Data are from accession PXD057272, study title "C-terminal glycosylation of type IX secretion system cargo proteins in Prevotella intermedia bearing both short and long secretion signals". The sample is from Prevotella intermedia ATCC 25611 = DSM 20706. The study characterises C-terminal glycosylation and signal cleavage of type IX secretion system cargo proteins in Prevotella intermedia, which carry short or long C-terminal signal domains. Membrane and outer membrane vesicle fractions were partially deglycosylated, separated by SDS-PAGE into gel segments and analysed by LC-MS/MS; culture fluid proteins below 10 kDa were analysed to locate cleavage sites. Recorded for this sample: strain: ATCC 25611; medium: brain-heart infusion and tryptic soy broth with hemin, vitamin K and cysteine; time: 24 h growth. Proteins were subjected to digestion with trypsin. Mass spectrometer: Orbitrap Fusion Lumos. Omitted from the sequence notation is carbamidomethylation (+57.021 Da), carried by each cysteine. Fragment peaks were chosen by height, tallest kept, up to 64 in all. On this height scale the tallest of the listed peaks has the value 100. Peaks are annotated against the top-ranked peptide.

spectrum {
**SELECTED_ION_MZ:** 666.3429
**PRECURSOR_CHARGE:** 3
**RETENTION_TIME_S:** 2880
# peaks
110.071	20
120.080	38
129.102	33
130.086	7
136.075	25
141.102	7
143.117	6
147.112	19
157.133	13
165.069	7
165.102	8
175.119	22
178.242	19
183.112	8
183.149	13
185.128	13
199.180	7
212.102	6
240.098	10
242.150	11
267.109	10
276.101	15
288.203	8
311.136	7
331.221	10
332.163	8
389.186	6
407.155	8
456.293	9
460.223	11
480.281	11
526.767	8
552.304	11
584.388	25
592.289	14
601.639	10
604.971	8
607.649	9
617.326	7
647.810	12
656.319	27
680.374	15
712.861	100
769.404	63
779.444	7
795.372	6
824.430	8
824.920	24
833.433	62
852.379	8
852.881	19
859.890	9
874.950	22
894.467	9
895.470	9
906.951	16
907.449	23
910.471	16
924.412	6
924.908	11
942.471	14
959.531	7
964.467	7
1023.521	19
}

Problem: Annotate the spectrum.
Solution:
136.075 → imm Y
157.133 → a2
175.119 → y1
185.128 → b2
242.150 → internal QI
276.101 → internal M(ox)Q
331.221 → y2
332.163 → b3
389.186 → internal M(ox)QI
460.223 → b4
526.767 → y9 2+
592.289 → y10 2+
604.971 → y15 3+
647.810 → y11-NH3 2+
656.319 → y11 2+
712.861 → y12 2+
769.404 → y13 2+
824.430 → y14-H2O 2+
824.920 → y14-NH3 2+
833.433 → y14 2+
874.950 → y15-CH4SO 2+
906.951 → y15 2+
907.449 → y7-NH3
910.471 → y16-CH4SO 2+
942.471 → y16 2+
964.467 → y8-NH3

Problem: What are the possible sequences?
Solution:
#1 LAM(ox)QIIQMAGMYLGERR (firm, 99%)